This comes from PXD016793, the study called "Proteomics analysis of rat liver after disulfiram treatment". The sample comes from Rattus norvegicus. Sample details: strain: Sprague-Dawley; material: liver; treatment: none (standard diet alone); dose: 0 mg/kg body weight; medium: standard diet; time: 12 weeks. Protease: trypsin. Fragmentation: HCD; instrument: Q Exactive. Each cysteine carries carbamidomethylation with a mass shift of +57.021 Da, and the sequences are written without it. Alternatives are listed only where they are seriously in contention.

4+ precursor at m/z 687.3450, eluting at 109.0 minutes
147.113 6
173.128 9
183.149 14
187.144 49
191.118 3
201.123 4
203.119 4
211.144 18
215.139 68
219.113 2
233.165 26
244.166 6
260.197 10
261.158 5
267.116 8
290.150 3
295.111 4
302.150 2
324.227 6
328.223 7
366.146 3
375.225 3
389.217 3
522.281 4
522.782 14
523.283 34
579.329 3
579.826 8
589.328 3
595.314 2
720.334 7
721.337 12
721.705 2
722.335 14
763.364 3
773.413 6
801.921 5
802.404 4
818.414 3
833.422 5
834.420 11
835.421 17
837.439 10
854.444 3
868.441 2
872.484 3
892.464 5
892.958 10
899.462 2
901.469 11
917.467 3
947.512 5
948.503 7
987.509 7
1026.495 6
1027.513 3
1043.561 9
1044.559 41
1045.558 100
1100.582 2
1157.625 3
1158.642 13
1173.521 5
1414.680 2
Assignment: M(ox)FAAFPTTKTYFSHIDVSPGSAQVK
P(correct): 90%
Modified residues: oxidation on M1
Theoretical neutral mass: 2745.3472 Da
Error: +1.3 ppm
Intensity explained: 7%
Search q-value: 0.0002
Observed mass: 2745.351 Da
Peak labels:
* 147.113 = y1
* 589.328 = y6
* 773.413 = y8
* 872.484 = y9
* 987.509 = y10
* 1100.582 = y11
* 868.441 = y16^2+
* 721.705 = y20^3+
* 295.111 = b2
* 366.146 = b3
* 302.150 = b3-CH4SO
* 267.116 = a2
Likely co-fragmented peptide: FIQASEDLLKEHYIDLK, 3+, precursor 688.04. Ions: y2 260.197, b2 261.158, y3 375.225, b3 389.217, y7 917.467, y9 1158.642